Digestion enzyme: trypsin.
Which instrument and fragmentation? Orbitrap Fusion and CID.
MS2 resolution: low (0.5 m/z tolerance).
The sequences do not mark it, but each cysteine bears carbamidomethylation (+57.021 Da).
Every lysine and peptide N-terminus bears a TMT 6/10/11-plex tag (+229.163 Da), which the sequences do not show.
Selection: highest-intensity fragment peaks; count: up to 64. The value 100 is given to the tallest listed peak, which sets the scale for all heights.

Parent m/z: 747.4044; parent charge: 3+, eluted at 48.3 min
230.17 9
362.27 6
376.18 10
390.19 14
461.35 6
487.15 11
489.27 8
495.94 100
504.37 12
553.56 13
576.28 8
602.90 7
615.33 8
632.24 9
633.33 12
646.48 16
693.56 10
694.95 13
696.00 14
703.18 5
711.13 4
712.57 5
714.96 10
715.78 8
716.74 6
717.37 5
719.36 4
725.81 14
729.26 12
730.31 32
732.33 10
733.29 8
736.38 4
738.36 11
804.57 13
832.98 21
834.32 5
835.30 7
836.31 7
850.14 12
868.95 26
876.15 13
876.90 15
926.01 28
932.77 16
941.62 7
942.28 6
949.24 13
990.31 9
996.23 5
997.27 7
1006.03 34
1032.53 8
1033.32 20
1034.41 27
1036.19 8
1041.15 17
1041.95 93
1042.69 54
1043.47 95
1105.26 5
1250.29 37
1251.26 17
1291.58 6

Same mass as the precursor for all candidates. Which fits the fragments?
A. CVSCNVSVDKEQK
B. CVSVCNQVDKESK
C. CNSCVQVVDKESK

Answer: A
Tally of matched b and y ions: 25 for A, 13 for B and 11 for C.

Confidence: 99%
Interpreted peaks: 376.18 [y1] | 390.19 [b1] | 487.15 [y2-17] | 489.27 [b2] | 495.94 [y4^2] | 504.37 [y2] | 576.28 [b3] | 602.90 [y6^2] | 615.33 [y3-18] | 633.33 [y3] | 646.48 [y7^2] | 696.00 [y8^2] | 736.38 [b4] | 804.57 [b10^2] | 832.98 [y10^2] | 850.14 [b5] | 868.95 [b11^2] | 876.90 [y11^2] | 926.01 [y12^2] | 932.77 [b12^2] | 949.24 [b6] | 990.31 [y4] | 1036.19 [b7] | 1250.29 [b9] | 1251.26 [b9 M+1] | 1291.58 [y7]